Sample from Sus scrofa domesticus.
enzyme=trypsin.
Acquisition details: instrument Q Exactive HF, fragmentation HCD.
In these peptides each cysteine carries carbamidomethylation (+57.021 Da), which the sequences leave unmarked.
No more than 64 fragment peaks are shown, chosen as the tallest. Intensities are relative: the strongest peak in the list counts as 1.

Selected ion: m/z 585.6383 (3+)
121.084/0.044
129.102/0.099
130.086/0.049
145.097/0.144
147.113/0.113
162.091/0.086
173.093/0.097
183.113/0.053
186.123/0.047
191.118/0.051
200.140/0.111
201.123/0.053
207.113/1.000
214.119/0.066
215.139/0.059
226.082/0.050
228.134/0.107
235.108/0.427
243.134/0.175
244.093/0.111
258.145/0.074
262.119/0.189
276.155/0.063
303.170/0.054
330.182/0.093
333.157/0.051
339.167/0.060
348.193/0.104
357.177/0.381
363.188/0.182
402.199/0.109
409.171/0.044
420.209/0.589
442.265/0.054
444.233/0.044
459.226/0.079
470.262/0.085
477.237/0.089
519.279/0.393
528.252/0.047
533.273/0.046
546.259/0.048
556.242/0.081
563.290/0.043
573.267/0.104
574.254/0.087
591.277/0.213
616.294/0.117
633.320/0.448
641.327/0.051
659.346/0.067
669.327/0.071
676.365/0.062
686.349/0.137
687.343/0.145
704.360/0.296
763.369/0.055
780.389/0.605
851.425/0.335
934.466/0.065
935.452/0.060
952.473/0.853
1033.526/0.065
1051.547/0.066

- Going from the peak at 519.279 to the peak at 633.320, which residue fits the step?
  The interval measures 114.041 and matches asparagine (N), residue mass 114.043.

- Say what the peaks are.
  129.102 is y1-18 | 130.086 is y1-17 | 147.113 is y1 | 173.093 is y3-18^2 | 183.113 is internal VT-18 | 186.123 is internal NV-28 | 200.140 is internal NL-28 | 201.123 is internal VT | 207.113 is a2 | 214.119 is internal NV | 215.139 is internal LE-28 | 226.082 is internal EN-18 | 228.134 is internal NL | 235.108 is b2 | 243.134 is internal LE | 244.093 is internal EN | 258.145 is y2-18 | 262.119 is internal FN | 276.155 is y2 | 330.182 is b3-18 | 333.157 is internal AFN | 339.167 is internal LEN-18 | 348.193 is b3 | 357.177 is internal LEN | 363.188 is y3 | 402.199 is y4-18 | 420.209 is y4 | 459.226 is b4-18 | 470.262 is internal LENL | 477.237 is b4 | 519.279 is y5 | 573.267 is b5-18 | 574.254 is b5-17 | 591.277 is b5 | 616.294 is y6-17 | 633.320 is y6 | 676.365 is a6 | 686.349 is b6-18 | 704.360 is b6 | 763.369 is y7-17 | 780.389 is y7 | 851.425 is y8 | 934.466 is y9-18 | 935.452 is y9-17 | 952.473 is y9 | 1033.526 is y10-18 | 1051.547 is y10

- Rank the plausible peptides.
  SFLENLVTAFNVGSEK [confident, 99%]

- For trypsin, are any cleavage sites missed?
  Missed cleavages: none.

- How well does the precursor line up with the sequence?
  Calculated m/z 585.6368 implies an error of +2.5 ppm.

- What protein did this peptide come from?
  Collagen alpha-1(XIV) chain (A0A480LFD9), residues 198 to 213 (other genes whose proteins hold it: 30).